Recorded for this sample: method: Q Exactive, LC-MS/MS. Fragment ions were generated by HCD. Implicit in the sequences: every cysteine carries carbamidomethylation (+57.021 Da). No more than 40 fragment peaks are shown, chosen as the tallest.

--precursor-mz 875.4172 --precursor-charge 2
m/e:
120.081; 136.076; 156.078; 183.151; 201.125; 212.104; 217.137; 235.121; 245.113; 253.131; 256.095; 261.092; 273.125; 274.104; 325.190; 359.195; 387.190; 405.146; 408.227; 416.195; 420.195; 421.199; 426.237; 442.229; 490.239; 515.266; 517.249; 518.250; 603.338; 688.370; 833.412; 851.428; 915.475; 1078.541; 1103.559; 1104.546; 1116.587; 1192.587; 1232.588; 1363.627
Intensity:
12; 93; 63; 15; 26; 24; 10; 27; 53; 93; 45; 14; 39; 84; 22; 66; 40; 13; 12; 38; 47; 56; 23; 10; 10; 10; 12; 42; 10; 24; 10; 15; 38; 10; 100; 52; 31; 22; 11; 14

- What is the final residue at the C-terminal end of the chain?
  H, histidine.

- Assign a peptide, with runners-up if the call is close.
  ASDIMEPNLTYVYPH, 0.99

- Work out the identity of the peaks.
  y1 at 156.08, y2 at 253.13, y3 at 416.20, y4 at 515.27, y9 at 1103.56, b3 at 274.10, b4 at 387.19, y2-H2O at 235.12, b3-H2O at 256.10, a4 at 359.20, internal PN at 212.10, internal ME at 261.09, internal PNL at 325.19, internal PNLT at 426.24, internal PNLTYV at 688.37, imm Y at 136.08